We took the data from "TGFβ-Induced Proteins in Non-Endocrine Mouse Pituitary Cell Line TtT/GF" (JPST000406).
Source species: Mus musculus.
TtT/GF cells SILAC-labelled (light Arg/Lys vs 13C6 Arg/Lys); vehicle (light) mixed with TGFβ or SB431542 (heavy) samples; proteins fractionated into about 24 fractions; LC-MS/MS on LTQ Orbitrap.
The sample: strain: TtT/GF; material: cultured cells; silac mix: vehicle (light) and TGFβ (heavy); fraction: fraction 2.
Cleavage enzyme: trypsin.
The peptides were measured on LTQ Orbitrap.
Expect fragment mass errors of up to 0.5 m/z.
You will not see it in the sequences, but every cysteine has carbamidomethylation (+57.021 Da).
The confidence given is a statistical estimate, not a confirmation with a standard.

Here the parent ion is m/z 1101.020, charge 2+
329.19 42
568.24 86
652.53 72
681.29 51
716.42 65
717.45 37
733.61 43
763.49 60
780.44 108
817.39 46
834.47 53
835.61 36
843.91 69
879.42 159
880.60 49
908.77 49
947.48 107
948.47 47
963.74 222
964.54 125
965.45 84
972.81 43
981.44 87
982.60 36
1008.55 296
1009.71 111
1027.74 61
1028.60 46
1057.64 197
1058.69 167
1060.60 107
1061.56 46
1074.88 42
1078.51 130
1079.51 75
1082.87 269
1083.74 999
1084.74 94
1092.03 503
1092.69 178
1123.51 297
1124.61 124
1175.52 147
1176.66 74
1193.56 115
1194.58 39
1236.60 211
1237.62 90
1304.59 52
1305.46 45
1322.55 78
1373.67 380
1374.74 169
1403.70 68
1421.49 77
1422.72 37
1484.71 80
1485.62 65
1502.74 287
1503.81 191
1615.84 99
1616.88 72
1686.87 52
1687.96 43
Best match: EQQEAIEHIDEVQNEIDR(+6)
Chance of being right: 99%
Close rivals: none close
Explained intensity: 59%
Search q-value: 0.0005
Observed mass: 2200.025 Da
Fragment ions:
* 568.24 = b5-H2O
* 652.53 = y5
* 681.29 = b6-H2O
* 763.49 = y6-NH3
* 780.44 = y6
* 843.91 = y14++
* 879.42 = y7
* 880.60 = y7 iso1
* 947.48 = b8-H2O
* 965.45 = b8
* 1008.55 = y8
* 1009.71 = y8 iso1
* 1060.60 = b9-H2O
* 1078.51 = b9
* 1079.51 = b9 iso1
* 1092.03 = precursor-H2O++
* 1123.51 = y9
* 1124.61 = y9 iso1
* 1175.52 = b10-H2O
* 1193.56 = b10
* 1194.58 = b10 iso1
* 1236.60 = y10
* 1237.62 = y10 iso1
* 1304.59 = b11-H2O
* 1305.46 = b11-H2O iso1
* 1322.55 = b11
* 1373.67 = y11
* 1374.74 = y11 iso1
* 1403.70 = b12-H2O
* 1484.71 = y12-H2O
* 1502.74 = y12
* 1503.81 = y12 iso1
* 1615.84 = y13
* 1616.88 = y13 iso1
* 1686.87 = y14
* 1687.96 = y14 iso1